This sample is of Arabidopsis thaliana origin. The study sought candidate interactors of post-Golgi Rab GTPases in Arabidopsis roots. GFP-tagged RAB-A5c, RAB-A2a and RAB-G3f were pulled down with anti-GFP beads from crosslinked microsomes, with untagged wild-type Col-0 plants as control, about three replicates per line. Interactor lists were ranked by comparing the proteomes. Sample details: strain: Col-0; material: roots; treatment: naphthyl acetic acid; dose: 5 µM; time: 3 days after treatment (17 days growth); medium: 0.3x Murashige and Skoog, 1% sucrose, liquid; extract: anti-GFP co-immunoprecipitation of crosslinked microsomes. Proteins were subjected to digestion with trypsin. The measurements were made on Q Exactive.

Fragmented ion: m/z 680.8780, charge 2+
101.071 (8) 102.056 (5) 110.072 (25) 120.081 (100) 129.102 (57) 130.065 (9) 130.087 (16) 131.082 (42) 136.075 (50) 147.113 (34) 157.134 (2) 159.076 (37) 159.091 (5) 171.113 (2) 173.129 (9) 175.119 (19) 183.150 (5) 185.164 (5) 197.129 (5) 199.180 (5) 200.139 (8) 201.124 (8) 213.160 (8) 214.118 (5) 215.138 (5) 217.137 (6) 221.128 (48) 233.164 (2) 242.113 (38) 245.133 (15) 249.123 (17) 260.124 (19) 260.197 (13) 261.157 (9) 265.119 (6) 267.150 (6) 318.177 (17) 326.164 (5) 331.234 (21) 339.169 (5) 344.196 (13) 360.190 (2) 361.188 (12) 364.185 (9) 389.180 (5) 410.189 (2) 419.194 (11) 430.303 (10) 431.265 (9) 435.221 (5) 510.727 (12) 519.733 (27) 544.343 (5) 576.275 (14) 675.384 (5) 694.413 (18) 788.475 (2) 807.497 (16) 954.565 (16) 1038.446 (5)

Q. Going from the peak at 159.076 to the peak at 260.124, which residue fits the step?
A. The match is threonine (T): gap 101.048, residue mass 101.048.

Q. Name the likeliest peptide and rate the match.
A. SATFFLTYVALK
Confidence: 0.99

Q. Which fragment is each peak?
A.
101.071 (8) [?] 102.056 (5) [?] 110.072 (25) [?] 120.081 (100) [imm F] 129.102 (57) [y1-H2O] 130.065 (9) [?] 130.087 (16) [y1-NH3] 131.082 (42) [a2] 136.075 (50) [imm Y] 147.113 (34) [y1] 157.134 (2) [?] 159.076 (37) [b2] 159.091 (5) [?] 171.113 (2) [int(VA)] 173.129 (9) [?] 175.119 (19) [?] 183.150 (5) [?] 185.164 (5) [?] 197.129 (5) [int(LT-H2O)] 199.180 (5) [?] 200.139 (8) [?] 201.124 (8) [?] 213.160 (8) [?] 214.118 (5) [?] 215.138 (5) [int(LT)] 217.137 (6) [?] 221.128 (48) [int(TF-CO)] 233.164 (2) [int(FL-CO)] 242.113 (38) [b3-H2O] 245.133 (15) [?] 249.123 (17) [int(TF)] 260.124 (19) [b3] 260.197 (13) [y2] 261.157 (9) [int(FL)] 265.119 (6) [int(TY)] 267.150 (6) [?] 318.177 (17) [?] 326.164 (5) [?] 331.234 (21) [y3] 339.169 (5) [?] 344.196 (13) [?] 360.190 (2) [?] 361.188 (12) [?] 364.185 (9) [int(TYV)] 389.180 (5) [b4-H2O] 410.189 (2) [?] 419.194 (11) [?] 430.303 (10) [y4] 431.265 (9) [?] 435.221 (5) [int(TYVA)] 510.727 (12) [?] 519.733 (27) [?] 544.343 (5) [?] 576.275 (14) [?] 675.384 (5) [?] 694.413 (18) [y6] 788.475 (2) [?] 807.497 (16) [y7] 954.565 (16) [y8] 1038.446 (5) [?]

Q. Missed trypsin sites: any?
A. The peptide contains none.

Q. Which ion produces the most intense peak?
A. m/z 120.081 is imm F: the immonium ion of phenylalanine.

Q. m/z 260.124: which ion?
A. The peak at m/z 260.124 is b3: the first 3 residues (SAT), charge 1+.